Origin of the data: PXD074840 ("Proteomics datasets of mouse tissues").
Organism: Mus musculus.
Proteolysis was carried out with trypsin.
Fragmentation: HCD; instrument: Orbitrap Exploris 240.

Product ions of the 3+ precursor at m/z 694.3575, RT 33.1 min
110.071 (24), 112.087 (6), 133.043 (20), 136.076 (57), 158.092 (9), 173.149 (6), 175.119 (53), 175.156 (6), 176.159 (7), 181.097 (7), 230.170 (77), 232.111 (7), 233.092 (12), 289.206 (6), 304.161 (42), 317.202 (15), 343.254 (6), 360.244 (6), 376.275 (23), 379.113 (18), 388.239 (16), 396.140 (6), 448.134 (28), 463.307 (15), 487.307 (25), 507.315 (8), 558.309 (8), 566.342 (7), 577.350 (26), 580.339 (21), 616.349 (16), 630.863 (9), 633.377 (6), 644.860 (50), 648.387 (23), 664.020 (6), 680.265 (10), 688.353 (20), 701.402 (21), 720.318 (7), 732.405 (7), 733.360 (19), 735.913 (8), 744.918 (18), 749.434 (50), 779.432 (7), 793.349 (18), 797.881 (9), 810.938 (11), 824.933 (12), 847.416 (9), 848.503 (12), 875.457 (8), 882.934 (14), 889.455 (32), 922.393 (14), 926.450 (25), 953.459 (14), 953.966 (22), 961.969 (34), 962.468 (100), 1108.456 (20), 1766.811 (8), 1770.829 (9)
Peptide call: (+229.16)-SAVEK(+229.16)GEELSC(+57.02)EER, probability 99%
Mods: a TMT 6/10/11-plex tag on the N-terminus, a TMT 6/10/11-plex tag on K5 and carbamidomethylation on C11
Formula: C80[13C]8H147N21[15N]2O32S
Explained intensity: 48%
Backbone bonds with an ion: 12 of 13
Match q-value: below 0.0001
Species: Mus musculus
Neutral mass: 2080.051 Da
Annotated peaks:
m/z 112.087: imm R-NH3
m/z 133.043: imm C(cam)
m/z 158.092: y1-NH3
m/z 175.119: y1
m/z 230.170: intact tag
m/z 289.206: a1
m/z 304.161: y2
m/z 317.202: b1
m/z 360.244: a2
m/z 388.239: b2
m/z 487.307: b3
m/z 580.339: b7^2
m/z 616.349: b4
m/z 644.860: b8^2
m/z 680.265: y5
m/z 688.353: precursor-H2O^3
m/z 701.402: b9^2
m/z 733.360: y10^2
m/z 735.913: b10-H2O^2
m/z 744.918: b10^2
m/z 793.349: y6
m/z 797.881: y11^2
m/z 824.933: b11^2
m/z 847.416: y12^2
m/z 882.934: y13^2
m/z 889.455: b12^2
m/z 922.393: y7
m/z 1108.456: y9